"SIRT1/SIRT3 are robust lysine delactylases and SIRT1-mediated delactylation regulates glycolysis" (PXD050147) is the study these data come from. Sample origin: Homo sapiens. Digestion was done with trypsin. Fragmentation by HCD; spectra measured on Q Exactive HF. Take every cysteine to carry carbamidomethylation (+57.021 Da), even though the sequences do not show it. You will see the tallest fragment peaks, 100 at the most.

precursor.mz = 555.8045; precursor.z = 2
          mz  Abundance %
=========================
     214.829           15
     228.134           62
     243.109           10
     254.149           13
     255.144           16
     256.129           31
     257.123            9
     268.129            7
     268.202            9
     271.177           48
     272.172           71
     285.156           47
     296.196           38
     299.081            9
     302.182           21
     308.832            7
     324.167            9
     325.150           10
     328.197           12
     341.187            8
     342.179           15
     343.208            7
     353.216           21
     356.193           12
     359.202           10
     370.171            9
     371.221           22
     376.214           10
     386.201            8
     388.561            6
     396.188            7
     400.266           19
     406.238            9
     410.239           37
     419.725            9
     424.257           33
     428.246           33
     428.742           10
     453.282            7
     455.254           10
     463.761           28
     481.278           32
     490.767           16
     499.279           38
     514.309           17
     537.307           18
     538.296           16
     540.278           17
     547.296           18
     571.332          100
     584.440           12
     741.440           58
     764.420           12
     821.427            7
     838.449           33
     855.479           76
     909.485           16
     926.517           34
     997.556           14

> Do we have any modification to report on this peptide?
Yes, it bears acetylation on the N-terminus and acetylation on K5.

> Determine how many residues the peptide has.
The peptide has 10 residues.

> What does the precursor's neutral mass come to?
By the relation M = (m/z − 1.00728) × 2, M is 1109.594 Da.

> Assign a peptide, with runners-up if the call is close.
1. (ac)-AAANK(ac)GNKPR (confidence 99%)

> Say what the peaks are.
y5+ at 571.332; y7+ at 855.479; y2+ at 272.172; a3+ at 228.134; y6+ at 741.440; internal NK(ac) at 285.156; y9++ at 499.279; y8+ at 926.517; y7++ at 428.246; y7-NH3+ at 838.449; b3+ at 256.129; y8++ at 463.761; y6++ at 371.221; y3+ at 400.266; b5+ at 540.278; y4+ at 514.309; y2-NH3+ at 255.144; y8-NH3+ at 909.485; y9-NH3++ at 490.767; a4+ at 342.179; y9+ at 997.556; internal ANK(ac) at 356.193; y7-NH3++ at 419.725; internal AAN at 257.123; b4+ at 370.171; b8-H2O+ at 821.427

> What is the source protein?
Adipose-secreted signaling protein (ADISSP, Q9GZN8), residues 2 to 11.